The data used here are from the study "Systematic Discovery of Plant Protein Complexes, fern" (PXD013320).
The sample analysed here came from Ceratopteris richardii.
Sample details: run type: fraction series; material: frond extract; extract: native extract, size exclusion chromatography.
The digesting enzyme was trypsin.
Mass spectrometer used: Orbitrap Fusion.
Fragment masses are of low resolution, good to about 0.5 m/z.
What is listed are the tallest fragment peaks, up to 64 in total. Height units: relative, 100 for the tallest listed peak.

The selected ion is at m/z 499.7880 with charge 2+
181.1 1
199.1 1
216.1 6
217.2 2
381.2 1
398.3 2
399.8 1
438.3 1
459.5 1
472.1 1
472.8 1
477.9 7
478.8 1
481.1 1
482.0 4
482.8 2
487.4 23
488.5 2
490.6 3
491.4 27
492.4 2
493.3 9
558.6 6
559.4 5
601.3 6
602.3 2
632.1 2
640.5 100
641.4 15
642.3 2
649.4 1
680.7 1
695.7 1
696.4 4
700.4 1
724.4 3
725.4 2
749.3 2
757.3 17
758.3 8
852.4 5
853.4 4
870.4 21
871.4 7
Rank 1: KLGVYYQK
Probability: 99%
Modifications: none | Molecular formula: C48H75N11O12 | Theoretical neutral mass: 997.5597 Da | Mass error: +1.8 ppm | Intensity explained: 23% | Cleavages seen: 5 of 7 | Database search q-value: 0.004 | Stretches of unproven order: G3-V4
Labelled peaks: {"y(4)": 601.3, "y(6)": 757.3, "y(7)": 870.4, "b(6)": 724.4, "b(7)": 852.4, "a(6)": 696.4, "y(4) iso1": 602.3, "y(6) iso1": 758.3, "y(7) iso1": 871.4}